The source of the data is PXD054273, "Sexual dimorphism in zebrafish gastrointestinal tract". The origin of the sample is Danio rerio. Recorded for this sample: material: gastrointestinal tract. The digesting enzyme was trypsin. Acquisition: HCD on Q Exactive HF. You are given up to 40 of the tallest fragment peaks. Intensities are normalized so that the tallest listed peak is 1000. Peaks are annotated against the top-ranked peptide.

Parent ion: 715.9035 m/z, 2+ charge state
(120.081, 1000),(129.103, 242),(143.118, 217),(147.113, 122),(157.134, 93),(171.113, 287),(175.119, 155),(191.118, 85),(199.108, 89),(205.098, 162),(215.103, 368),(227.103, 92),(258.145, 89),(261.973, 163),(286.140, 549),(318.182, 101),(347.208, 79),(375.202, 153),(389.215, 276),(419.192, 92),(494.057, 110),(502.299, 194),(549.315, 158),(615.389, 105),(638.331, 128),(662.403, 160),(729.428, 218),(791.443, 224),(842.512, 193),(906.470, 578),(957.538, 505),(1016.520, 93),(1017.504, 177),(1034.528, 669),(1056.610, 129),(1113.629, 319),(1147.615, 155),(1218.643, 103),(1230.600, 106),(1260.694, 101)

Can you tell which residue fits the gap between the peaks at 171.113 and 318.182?
Gap 147.069: phenylalanine (F), residue mass 147.068.

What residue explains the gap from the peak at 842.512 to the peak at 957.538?
The gap amounts to 115.026; the matching residue is aspartate (D) at residue mass 115.027.

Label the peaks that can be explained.
120.08 is imm. F, 129.10 is y1-H2O, 143.12 is a2, 147.11 is y1, 171.11 is b2, 205.10 is FG internal, 258.15 is y2-NH3, 318.18 is b3, 347.21 is a4, 375.20 is b4, 389.22 is y3, 419.19 is FGVD internal, 502.30 is y4, 615.39 is y5, 729.43 is y6, 842.51 is y7, 957.54 is y8, 1056.61 is y9, 1113.63 is y10, 1260.69 is y11

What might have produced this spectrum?
VAFGVDLNLLNQK
ID confidence: firm, 99%
Probably co-isolated: VDALQDEINFLR (2+), giving 175.12 is y1, 215.10 is b2, 286.14 is b3, 549.32 is y4, 662.40 is y5, 791.44 is y6, 906.47 is y7, 1034.53 is y8, 1147.62 is y9, 1218.64 is y10